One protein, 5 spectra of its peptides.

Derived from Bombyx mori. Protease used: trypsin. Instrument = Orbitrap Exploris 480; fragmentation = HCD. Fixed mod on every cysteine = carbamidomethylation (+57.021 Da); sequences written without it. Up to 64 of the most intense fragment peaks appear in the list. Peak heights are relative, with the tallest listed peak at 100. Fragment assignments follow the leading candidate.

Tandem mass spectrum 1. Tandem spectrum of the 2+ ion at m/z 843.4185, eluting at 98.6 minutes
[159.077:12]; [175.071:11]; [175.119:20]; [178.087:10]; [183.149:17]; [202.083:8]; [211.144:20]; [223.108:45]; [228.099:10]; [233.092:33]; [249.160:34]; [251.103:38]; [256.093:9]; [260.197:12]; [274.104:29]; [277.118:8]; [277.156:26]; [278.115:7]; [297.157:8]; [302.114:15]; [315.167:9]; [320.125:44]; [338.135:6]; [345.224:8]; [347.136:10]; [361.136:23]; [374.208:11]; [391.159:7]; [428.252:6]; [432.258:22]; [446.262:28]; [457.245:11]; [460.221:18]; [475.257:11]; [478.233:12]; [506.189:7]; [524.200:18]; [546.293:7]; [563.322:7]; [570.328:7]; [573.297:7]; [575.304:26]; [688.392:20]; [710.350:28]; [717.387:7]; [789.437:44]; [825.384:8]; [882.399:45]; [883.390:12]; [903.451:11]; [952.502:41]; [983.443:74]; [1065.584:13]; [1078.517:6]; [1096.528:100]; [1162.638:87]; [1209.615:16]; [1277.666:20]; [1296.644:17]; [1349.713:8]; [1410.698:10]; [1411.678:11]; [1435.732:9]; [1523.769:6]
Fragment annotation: 159.077 (SA internal) | 175.071 (SS internal) | 183.149 (PL-CO internal) | 211.144 (PL internal) | 223.108 (a2+) | 233.092 (b2-H2O+) | 251.103 (b2+) | 256.093 (SAD-H2O internal) | 260.197 (y2+) | 274.104 (SAD internal) | 320.125 (b3-H2O+) | 338.135 (b3+) | 361.136 (SSAD internal) | 374.208 (PLY internal) | 391.159 (b4-H2O+) | 428.252 (y4-H2O+) | 446.262 (y4+) | 475.257 (PLYT internal) | 506.189 (b5-H2O+) | 524.200 (b5+) | 575.304 (y5+) | 688.392 (y6+) | 717.387 (PLYTIE internal) | 789.437 (y7+) | 952.502 (y8+) | 1065.584 (y9+) | 1162.638 (y10+) | 1277.666 (y11+) | 1435.732 (y13+)
Top hit: YSSADPLYTIEGEIK - 0.99
Probably co-isolated: LYNSILTGDYDSAVR (2+), giving 175.119 (y1+) | 277.156 (b2+) | 345.224 (y3+) | 432.258 (y4+) | 478.233 (b4+) | 710.350 (y6+) | 882.399 (y8+) | 983.443 (y9+) | 1096.528 (y10+) | 1209.615 (y11+) | 1296.644 (y12+) | 1410.698 (y13+)

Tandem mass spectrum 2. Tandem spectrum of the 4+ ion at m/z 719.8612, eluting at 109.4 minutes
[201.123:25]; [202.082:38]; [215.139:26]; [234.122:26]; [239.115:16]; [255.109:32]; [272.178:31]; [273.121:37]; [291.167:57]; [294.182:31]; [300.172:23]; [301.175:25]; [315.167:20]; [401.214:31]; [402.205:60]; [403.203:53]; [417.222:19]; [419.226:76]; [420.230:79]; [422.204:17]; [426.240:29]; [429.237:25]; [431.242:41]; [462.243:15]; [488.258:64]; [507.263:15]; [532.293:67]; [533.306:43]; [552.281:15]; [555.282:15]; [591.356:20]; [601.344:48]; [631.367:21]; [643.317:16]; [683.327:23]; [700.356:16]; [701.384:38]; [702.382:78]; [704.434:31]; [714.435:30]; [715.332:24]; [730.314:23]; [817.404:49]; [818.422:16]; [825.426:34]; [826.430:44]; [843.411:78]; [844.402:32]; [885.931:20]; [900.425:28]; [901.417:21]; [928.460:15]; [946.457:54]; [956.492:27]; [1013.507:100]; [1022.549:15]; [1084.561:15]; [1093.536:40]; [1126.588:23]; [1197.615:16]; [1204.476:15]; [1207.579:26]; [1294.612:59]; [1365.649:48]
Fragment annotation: 201.123 (SL internal) | 202.082 (NS internal) | 239.115 (TH internal) | 255.109 (ANS-H2O internal) | 273.121 (ANS internal) | 294.182 (y2+) | 315.167 (NSL internal) | 403.203 (y10+++) | 422.204 (b7++) | 431.242 (y3+) | 507.263 (b9++) | 532.293 (y4+) | 552.281 (b5+) | 555.282 (b10-NH3++) | 631.367 (y5+) | 683.327 (y12++) | 702.382 (y6+) | 715.332 (b6+) | 817.404 (y7+) | 826.430 (b16-H2O++) | 843.411 (b7+) | 928.460 (y8-H2O+) | 946.457 (y8+) | 956.492 (b8+) | 1013.507 (b9+) | 1093.536 (y9+) | 1126.588 (b10+) | 1197.615 (b11+) | 1207.579 (y10+) | 1294.612 (y11+) | 1365.649 (y12+)
Top hit: IAETHYQIGLANSLASNFEDAVTHFK - 0.99
Probably co-isolated: YYGGNEYIDEIEILAQNR (3+), giving 417.222 (y3+) | 488.258 (y4+) | 601.344 (y5+) | 1204.476 (b10+)

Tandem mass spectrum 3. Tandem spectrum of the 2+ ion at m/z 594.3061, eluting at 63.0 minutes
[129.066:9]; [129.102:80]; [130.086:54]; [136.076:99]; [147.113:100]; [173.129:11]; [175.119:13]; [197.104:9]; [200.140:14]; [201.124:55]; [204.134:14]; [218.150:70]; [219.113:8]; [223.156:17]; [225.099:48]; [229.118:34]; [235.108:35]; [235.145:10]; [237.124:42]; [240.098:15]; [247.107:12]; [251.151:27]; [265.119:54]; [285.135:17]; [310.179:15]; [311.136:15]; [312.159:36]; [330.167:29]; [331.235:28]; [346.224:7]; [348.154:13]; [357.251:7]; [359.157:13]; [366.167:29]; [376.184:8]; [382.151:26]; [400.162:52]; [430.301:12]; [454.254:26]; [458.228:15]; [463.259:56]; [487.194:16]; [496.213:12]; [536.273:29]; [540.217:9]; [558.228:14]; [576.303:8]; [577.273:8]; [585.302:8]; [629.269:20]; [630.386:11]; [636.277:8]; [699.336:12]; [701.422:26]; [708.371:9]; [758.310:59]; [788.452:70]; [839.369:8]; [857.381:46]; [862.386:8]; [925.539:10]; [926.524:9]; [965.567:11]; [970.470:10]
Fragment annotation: 129.102 (y1-H2O+) | 130.086 (y1-NH3+) | 147.113 (y1+) | 197.104 (HS-CO internal) | 200.140 (y2-H2O+) | 201.124 (y2-NH3+) | 218.150 (y2+) | 225.099 (HS internal) | 229.118 (EV internal) | 235.108 (a2+) | 285.135 (FH internal) | 331.235 (y3+) | 359.157 (SAAE internal) | 382.151 (b3-H2O+) | 400.162 (b3+) | 430.301 (y4+) | 454.254 (y9-H2O++) | 463.259 (y9++) | 487.194 (b4+) | 540.217 (b5-H2O+) | 558.228 (b5+) | 585.302 (parent-H2O++) | 629.269 (b6+) | 630.386 (y6+) | 701.422 (y7+) | 758.310 (b7+) | 788.452 (y8+) | 839.369 (b8-H2O+) | 857.381 (b8+) | 970.470 (b9+)
Top hit: DFHSAAEVLAK - 0.99

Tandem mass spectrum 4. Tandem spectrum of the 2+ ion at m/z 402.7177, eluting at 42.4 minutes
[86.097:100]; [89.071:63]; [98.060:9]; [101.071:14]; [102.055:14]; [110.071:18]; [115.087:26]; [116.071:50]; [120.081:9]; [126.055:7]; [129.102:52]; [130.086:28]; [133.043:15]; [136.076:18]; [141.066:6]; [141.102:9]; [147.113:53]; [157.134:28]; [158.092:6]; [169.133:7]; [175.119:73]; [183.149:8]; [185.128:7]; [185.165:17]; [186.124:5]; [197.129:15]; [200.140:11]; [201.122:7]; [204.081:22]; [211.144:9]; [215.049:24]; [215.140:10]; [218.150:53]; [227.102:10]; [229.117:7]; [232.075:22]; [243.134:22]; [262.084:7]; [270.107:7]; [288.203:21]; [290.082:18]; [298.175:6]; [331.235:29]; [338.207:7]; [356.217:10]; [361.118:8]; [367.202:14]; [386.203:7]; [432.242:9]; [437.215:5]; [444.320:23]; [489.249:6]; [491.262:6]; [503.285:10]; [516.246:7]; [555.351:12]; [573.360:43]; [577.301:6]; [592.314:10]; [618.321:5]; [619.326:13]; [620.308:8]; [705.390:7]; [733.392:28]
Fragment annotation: 86.097 (imm. L/I) | 102.055 (imm. E) | 129.102 (y1-H2O+) | 130.086 (y1-NH3+) | 133.043 (imm. C(cam)) | 147.113 (y1+) | 200.140 (y2-H2O+) | 201.122 (y2-NH3+) | 204.081 (a2+) | 218.150 (y2+) | 232.075 (b2+) | 331.235 (y3+) | 338.207 (ELL-H2O internal) | 356.217 (ELL internal) | 361.118 (b3+) | 367.202 (y6++) | 444.320 (y4+) | 516.246 (CELL internal) | 555.351 (y5-H2O+) | 573.360 (y5+) | 733.392 (y6+)
Top hit: ACELLAK - 0.99

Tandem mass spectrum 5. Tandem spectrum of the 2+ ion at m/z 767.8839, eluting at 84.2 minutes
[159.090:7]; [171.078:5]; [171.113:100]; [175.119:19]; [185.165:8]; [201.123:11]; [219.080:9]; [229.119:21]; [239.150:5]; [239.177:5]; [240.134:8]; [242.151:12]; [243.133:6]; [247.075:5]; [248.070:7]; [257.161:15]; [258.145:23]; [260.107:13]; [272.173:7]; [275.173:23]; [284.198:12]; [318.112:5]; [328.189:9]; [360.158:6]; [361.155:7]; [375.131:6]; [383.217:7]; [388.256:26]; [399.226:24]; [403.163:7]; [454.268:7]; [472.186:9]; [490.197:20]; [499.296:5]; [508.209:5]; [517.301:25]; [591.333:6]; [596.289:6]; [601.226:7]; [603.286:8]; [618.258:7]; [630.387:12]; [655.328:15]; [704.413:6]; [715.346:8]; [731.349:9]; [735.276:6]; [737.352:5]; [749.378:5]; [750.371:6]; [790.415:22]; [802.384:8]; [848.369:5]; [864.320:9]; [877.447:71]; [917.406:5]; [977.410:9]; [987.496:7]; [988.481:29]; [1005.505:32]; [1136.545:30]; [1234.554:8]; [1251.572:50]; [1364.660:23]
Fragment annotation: 171.113 (b2+) | 201.123 (LD-CO internal) | 219.080 (DM-CO internal) | 229.119 (LD internal) | 242.151 (IQ internal) | 243.133 (LE internal) | 247.075 (DM internal) | 248.070 (SC internal) | 257.161 (y2-H2O+) | 258.145 (y2-NH3+) | 260.107 (MQ internal) | 275.173 (y2+) | 284.198 (b3+) | 328.189 (VLD internal) | 360.158 (LDM internal) | 361.155 (SCL internal) | 375.131 (DMQ internal) | 388.256 (y3+) | 399.226 (b4+) | 403.163 (CLE internal) | 490.197 (SCLE internal) | 517.301 (y4+) | 630.387 (y5+) | 790.415 (y6+) | 877.447 (y7+) | 987.496 (y8-H2O+) | 988.481 (y8-NH3+) | 1005.505 (y8+) | 1136.545 (y9+) | 1234.554 (y10-NH3+) | 1251.572 (y10+) | 1364.660 (y11+)
Top hit: AVLDMQSCLEIQK - 0.99

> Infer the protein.
Tetratricopeptide SHNi-TPR domain-containing protein (A0A8R2ALJ9).

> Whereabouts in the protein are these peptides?
DFHSAAEVLAK (27-37), ACELLAK (38-44), AVLDMQSCLEIQK (237-249), IAETHYQIGLANSLASNFEDAVTHFK (259-284), YSSADPLYTIEGEIK (312-326).

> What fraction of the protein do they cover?
Out of 408 residues, 72; that is 18%.